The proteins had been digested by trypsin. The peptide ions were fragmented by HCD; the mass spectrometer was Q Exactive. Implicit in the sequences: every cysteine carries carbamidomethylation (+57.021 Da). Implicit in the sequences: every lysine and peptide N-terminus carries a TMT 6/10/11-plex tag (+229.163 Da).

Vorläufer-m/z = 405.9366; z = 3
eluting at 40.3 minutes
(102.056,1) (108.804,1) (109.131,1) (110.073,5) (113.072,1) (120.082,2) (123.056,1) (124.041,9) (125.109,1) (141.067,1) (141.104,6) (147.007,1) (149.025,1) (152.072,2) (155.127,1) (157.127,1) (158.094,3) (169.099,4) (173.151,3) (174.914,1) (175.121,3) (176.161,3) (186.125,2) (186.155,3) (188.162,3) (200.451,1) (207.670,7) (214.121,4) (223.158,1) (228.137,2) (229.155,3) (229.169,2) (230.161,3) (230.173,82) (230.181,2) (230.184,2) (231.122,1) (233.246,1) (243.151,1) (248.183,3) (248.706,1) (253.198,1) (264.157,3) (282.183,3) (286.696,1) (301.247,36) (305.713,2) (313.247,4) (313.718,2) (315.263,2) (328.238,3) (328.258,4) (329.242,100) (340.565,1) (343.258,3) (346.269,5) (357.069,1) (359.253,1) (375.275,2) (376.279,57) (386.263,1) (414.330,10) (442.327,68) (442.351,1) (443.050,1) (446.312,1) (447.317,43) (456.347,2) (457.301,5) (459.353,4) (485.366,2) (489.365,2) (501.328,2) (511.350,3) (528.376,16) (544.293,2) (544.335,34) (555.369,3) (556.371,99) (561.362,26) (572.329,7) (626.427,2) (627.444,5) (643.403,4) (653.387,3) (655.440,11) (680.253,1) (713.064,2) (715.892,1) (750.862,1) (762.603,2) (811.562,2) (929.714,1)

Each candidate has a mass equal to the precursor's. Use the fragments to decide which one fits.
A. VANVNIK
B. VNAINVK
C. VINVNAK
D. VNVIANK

Result: C, VINVNAK.

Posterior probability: 95%
Annotation: NV-CO internal 186.125 | NV internal 214.121 | IN internal 228.137 | tag ion 230.173 | a1 301.247 | b1 329.242 | y1-NH3 359.253 | y1 376.279 | a2 414.330 | b2 442.327 | y2 447.317 | a3 528.376 | y3-NH3 544.335 | b3 556.371 | y3 561.362 | a4 627.444 | y4-NH3 643.403 | b4 655.440